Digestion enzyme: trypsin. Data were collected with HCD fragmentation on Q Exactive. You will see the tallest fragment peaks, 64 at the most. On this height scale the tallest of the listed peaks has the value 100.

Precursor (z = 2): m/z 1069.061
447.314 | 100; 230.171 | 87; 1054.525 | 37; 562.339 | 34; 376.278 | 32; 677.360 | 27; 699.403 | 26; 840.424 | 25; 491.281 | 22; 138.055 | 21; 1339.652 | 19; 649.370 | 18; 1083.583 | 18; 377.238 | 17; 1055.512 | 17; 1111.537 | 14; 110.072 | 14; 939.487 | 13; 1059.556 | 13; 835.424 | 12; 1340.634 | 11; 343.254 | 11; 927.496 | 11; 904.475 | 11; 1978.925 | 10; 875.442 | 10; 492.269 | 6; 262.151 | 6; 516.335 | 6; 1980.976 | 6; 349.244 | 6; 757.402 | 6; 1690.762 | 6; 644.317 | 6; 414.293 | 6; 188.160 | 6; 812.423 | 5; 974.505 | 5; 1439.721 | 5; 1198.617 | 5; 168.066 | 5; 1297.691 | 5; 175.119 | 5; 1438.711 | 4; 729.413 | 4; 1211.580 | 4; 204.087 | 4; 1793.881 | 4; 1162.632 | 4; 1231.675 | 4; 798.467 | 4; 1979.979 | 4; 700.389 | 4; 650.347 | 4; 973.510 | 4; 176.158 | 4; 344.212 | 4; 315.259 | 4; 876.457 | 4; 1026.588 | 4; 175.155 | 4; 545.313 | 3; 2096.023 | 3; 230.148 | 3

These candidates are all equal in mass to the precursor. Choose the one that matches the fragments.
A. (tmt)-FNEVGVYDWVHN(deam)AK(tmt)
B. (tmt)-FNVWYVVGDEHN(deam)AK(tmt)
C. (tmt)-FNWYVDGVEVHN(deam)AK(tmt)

C, which is (tmt)-FNWYVDGVEVHN(deam)AK(tmt).

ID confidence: 99%
What each peak is:
immonium H	110.072
tag ion	230.171
a1+	349.244
y1+	376.278
b1+	377.238
y2+	447.314
b2+	491.281
y3-NH3+	545.313
y3+	562.339
a3+	649.370
b3+	677.360
y4+	699.403
y5+	798.467
a4+	812.423
b4+	840.424
y6+	927.496
b5+	939.487
y7+	1026.588
b6+	1054.525
y8+	1083.583
b7+	1111.537
y9+	1198.617
y10+	1297.691
b9+	1339.652
b10+	1438.711
b10+ M+1	1439.721